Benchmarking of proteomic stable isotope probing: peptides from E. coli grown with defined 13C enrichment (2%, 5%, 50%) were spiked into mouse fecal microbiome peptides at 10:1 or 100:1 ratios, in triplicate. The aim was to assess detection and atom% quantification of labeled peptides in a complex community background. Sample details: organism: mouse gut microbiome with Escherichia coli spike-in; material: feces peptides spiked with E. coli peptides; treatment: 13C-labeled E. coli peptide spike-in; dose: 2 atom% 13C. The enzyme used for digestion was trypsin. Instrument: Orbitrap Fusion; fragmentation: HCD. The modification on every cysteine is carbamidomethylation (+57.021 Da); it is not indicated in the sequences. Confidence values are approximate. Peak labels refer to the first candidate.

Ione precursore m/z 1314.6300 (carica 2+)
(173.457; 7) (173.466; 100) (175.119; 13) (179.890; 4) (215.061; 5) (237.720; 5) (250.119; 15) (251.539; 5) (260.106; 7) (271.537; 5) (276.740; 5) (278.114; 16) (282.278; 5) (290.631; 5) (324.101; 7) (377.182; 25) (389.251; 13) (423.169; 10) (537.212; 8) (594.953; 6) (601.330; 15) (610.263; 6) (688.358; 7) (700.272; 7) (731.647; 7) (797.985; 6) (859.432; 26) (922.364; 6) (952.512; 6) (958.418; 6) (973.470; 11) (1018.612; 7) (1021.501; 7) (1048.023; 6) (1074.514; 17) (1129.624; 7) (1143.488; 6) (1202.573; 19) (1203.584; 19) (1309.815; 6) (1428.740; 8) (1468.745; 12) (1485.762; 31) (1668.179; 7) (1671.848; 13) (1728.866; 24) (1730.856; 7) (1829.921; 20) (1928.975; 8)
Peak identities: y14+ = 1485.762, y8+ = 859.432, b3+ = 377.182, y16+ = 1728.866, y17+ = 1829.921, y11+ iso1 = 1203.584, y11+ = 1202.573, y10+ = 1074.514, b2+ = 278.114, y5+ = 601.330, a2+ = 250.119, y3+ = 389.251, y15+ = 1671.848, y1+ = 175.119, y14-NH3+ = 1468.745, y9+ = 973.470, internal YVC = 423.169, b4+ = 537.212, y13+ = 1428.740, y18+ = 1928.975, b5+ = 700.272, y6+ = 688.358, b2-H2O+ = 260.106, internal CY = 324.101, b9+ = 1143.488
Sequences that fit:
1. NYVCYVTGWGLLQTNGNSPDTLR (very strong, 99%)
Error: +0.6 ppm | Backbone bonds with an ion: 17 of 22 | Order not fixed by the main ion series: N1-Y2, G16-N17, P19-D20, T21-L22